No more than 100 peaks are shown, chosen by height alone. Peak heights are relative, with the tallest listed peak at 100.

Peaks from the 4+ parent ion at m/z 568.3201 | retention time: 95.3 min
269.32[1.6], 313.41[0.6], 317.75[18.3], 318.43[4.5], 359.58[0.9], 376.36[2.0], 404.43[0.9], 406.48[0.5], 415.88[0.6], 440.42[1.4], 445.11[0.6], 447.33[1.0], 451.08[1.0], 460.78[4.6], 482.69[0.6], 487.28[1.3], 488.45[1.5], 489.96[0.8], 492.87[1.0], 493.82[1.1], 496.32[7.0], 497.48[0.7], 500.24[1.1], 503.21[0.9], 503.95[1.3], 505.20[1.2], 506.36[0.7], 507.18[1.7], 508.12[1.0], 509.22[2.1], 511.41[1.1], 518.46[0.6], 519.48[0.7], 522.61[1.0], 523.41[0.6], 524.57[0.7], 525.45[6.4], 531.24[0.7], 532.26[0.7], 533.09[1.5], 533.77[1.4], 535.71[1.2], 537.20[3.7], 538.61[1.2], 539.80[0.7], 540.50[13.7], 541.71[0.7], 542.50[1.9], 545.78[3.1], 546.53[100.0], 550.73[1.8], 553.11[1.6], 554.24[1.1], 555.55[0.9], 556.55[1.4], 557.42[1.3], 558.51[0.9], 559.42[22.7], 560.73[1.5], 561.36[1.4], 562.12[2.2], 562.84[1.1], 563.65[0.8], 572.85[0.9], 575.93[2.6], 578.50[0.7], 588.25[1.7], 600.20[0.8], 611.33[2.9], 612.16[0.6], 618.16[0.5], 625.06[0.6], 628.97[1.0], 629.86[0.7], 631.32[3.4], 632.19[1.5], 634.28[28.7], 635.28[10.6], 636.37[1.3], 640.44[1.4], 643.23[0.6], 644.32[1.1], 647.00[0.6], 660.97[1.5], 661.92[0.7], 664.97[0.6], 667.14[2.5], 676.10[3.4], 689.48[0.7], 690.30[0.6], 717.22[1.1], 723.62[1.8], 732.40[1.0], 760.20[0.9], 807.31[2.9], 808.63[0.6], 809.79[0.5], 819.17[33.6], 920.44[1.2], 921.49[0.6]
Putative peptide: [TMT6plex]-DLWYLETEK[TMT6plex]PPPPAR [near certain, 99%]
Mods: a TMT 6/10/11-plex tag on the N-terminus and a TMT 6/10/11-plex tag on K9; Elemental formula: C101[13C]8H166N22[15N]2O28; Protein's organism: Mus musculus; Neutral mass: 2269.251 Da; Residues the ladder does not order: D1-Y4, P11-R15
Peak labels: 317.75: y6^2+ | 496.32: y7^2+ | 537.20: y5 | 575.93: b7^2+ | 611.33: y9^2+ | 631.32: b8-H2O^2+ | 634.28: y6 | 635.28: y6 13C | 676.10: y10^2+ | 807.31: b4 | 819.17: b9^2+

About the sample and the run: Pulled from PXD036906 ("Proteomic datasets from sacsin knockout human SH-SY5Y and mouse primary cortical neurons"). Taxon: Mus musculus. The protein sample was treated with trypsin for digestion. Peptides were fragmented with CID. Fragment m/z values are accurate only to about 0.5.